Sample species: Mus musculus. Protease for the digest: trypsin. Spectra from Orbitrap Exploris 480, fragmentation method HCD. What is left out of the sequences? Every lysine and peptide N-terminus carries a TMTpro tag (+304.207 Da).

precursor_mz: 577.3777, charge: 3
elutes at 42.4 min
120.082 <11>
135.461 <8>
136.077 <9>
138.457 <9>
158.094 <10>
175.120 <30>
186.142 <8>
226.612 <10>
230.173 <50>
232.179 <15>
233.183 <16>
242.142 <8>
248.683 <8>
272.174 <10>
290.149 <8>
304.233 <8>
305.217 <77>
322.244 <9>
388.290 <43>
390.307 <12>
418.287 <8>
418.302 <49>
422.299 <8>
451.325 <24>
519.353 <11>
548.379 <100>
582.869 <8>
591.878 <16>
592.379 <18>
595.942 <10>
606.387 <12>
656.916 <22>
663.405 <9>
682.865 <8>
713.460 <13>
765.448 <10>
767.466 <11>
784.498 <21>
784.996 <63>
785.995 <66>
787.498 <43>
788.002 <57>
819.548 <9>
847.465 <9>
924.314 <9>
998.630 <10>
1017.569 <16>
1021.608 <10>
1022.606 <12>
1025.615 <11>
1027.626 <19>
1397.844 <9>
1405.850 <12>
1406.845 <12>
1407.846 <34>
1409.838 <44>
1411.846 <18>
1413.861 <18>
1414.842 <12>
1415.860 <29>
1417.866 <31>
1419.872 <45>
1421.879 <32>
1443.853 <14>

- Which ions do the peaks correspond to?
  451.325  y1
548.379  y2
656.916  y7(2+)
418.302  b1
519.353  b2
606.387  b3
663.405  b4
591.878  b6(2+)
582.869  b6-H2O(2+)
390.307  a1
305.217  intact tag
592.379  b6(2+) iso1

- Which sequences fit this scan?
  ITSGSKPK
Confidence: 99%

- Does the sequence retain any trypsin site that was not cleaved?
  No site was missed.

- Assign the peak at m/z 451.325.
  m/z 451.325 represents y1, namely the last residue (K), charge 1+.